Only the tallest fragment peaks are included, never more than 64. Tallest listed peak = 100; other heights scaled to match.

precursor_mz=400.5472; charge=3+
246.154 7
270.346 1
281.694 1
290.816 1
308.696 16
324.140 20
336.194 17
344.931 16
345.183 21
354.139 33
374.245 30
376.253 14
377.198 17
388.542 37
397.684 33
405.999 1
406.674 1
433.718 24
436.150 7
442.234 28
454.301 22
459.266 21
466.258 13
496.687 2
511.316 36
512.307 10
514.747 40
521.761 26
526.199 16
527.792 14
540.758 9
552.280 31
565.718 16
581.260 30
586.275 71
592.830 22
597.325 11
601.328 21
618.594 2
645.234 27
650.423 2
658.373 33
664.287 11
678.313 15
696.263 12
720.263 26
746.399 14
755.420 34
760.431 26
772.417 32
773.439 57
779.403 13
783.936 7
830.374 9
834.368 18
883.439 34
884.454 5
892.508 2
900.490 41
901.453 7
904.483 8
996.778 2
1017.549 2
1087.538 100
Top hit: LGEQNFHKAR 0.99
Chemical formula: C52H82N18O15 | Bond coverage: 6 of 9 | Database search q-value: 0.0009 | Source protein: Collagen alpha-2(VI) chain (COL6A2, P12110) | Organism: Homo sapiens
Ion assignments: 246.154 (y2); 374.245 (y3); 442.234 (y7-17^2+); 511.316 (y4); 658.373 (y5); 772.417 (y6); 883.439 (y7-17); 900.490 (y7)

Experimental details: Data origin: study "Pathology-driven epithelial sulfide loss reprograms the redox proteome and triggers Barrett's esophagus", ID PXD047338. The sample analysed here came from Homo sapiens. Recorded for this sample: material: esophageal biopsy. The protease here was trypsin. Mass spectrometer: timsTOF Pro 2.